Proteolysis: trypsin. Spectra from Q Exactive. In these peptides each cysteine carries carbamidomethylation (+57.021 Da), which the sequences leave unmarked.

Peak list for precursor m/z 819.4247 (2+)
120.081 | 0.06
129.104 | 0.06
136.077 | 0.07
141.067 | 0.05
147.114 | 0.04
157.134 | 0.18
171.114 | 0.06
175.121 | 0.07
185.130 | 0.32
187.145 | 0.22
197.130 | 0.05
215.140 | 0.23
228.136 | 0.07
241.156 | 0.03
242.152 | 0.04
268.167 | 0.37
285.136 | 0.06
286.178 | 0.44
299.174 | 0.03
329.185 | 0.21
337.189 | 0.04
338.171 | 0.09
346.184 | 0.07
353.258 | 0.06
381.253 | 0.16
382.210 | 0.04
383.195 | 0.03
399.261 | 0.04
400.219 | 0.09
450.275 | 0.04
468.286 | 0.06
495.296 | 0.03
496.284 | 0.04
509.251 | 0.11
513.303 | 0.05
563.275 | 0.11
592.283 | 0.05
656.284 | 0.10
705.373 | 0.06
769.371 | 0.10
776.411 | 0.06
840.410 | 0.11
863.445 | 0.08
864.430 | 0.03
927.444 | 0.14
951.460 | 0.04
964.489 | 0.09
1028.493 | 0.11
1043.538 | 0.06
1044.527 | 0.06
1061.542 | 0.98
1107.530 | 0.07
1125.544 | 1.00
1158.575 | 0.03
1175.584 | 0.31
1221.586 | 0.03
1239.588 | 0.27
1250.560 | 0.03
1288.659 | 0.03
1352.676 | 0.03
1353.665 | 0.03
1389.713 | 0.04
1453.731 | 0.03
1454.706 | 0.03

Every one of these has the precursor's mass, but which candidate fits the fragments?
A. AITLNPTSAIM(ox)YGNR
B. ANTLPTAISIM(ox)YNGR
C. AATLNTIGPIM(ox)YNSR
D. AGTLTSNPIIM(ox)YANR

Candidate A: AITLNPTSAIM(ox)YGNR. Matched ions (b and y): 17 for A, 6 for B, 1 for C and 1 for D.

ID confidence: very high, 99%
Peak identities: imm Y (136.077), a2 (157.134), y1 (175.121), b2 (185.130), internal IT-CO (187.145), internal IT-H2O (197.130), internal IT (215.140), internal LN (228.136), b3-H2O (268.167), b3 (286.178), internal TLN (329.185), y3 (346.184), b4-H2O (381.253), b4 (399.261), b5-H2O (495.296), b5-NH3 (496.284), y4 (509.251), b5 (513.303), y10++ (563.275), y5 (656.284), y6-CH4SO (705.373), y6 (769.371), y7-CH4SO (776.411), y7 (840.410), y8-CH4SO (863.445), y8 (927.444), y9-CH4SO (964.489), y9 (1028.493), y10-CH4SO (1061.542), y10-H2O (1107.530), y10 (1125.544), y11-CH4SO (1175.584), y11-H2O (1221.586), y11 (1239.588), y12 (1352.676), y13 (1453.731)